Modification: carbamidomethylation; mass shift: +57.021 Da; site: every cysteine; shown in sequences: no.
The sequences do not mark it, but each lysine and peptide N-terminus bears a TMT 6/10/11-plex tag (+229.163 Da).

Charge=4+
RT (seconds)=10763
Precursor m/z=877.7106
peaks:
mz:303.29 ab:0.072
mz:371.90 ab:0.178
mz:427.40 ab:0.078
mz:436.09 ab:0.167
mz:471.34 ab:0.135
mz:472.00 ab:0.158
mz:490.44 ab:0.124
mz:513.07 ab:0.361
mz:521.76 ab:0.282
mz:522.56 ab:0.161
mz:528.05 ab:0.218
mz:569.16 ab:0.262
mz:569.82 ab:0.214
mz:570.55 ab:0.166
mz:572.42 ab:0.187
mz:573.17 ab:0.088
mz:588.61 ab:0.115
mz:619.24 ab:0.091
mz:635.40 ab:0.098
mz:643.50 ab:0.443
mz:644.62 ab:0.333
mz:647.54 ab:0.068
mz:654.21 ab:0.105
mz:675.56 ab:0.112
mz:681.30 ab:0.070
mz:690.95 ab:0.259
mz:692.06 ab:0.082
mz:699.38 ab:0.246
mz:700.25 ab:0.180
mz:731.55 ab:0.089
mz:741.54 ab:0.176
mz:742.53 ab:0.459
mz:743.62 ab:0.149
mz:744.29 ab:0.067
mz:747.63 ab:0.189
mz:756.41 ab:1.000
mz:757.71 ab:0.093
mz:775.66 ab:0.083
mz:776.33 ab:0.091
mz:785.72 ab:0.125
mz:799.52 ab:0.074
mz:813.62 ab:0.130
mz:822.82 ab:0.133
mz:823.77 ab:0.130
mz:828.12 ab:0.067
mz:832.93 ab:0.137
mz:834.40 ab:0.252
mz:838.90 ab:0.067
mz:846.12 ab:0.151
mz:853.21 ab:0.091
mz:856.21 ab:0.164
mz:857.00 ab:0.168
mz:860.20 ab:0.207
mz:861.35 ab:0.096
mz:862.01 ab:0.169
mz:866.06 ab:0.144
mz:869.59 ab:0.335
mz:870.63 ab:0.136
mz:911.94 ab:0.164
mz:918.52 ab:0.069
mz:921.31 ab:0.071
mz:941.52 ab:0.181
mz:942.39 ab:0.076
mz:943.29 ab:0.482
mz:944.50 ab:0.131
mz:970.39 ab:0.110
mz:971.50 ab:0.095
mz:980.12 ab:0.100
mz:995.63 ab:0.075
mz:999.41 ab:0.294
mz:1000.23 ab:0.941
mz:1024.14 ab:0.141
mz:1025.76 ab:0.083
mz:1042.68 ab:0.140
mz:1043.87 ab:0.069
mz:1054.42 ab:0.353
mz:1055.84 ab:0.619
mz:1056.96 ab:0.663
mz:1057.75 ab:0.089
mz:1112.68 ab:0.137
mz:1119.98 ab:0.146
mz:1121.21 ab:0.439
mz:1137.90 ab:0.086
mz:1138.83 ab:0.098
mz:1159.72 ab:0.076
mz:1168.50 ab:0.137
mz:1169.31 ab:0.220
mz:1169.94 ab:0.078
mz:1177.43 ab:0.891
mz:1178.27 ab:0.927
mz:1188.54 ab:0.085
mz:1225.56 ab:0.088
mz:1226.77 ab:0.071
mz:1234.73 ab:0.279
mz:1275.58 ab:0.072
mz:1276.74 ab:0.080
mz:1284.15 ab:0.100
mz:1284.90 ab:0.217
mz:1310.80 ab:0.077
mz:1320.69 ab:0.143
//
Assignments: y3 +EWR 490.44; y4(2+) +D 303.29; y9 1054.42; y16(2+) 869.59; y17(2+) +M[+15.9949] 943.29; y19(2+) +LL 1055.84; y21(2+) +NQ 1177.43; y23(2+) +TL 1284.15; b3 +ALG 471.34; b4 +T 572.42; b5 +A 643.50; b6 +V 742.53; b8 +QA 941.52; b9 +T 1042.68; y24-18(2+) 1310.80; b6+i 743.62; b8+i 942.39; b9+i 1043.87
Candidates:
1. ALGTAVQATLNQLLM[+15.9949]ADIEAALPGSHADEWR 99%
Cleavages seen: 13 of 30
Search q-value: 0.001
From protein: E3 ubiquitin-protein ligase HERC2 (PAPYR_6903, A0ABQ8UH86)
Stretches of unproven order: A1-G3, Q7-A8, N11-Q12, A16-L22, P23-A27, E29-R31

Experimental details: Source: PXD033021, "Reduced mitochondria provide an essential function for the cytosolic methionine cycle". Sample from Paratrimastix pyriformis. The digestion used trypsin. Spectra were recorded on Orbitrap Fusion using CID fragmentation. Expect fragment mass errors of up to 0.5 m/z.